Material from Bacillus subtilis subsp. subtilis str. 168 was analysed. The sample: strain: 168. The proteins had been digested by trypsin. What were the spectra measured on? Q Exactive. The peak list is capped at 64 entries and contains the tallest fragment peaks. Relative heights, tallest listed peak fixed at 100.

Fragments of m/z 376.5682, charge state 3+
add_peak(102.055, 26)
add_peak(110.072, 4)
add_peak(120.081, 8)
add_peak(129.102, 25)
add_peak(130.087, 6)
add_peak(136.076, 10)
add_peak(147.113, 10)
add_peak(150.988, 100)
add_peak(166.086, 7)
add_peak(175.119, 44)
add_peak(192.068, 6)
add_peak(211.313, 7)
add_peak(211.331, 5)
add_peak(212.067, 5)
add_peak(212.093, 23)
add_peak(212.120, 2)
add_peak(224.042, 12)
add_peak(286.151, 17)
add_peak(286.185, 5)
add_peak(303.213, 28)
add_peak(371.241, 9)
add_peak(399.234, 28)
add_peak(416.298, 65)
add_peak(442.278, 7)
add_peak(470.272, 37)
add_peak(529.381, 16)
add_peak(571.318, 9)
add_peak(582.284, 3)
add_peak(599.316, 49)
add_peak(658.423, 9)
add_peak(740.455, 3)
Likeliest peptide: REIAEILKR
Confidence: 0.99
Elemental formula: C49H90N16O14 | Backbone bonds with an ion: 7 of 8 | Protein: Small ribosomal subunit protein uS8 (rpsH, P12879) | Organism: Bacillus subtilis
Assignments:
175.119 y1
303.213 y2
416.298 y3
529.381 y4
658.423 y5
286.151 b2
399.234 b3
470.272 b4
599.316 b5
286.185 y2-NH3
582.284 b5-NH3
371.241 a3
442.278 a4
571.318 a5
102.055 imm E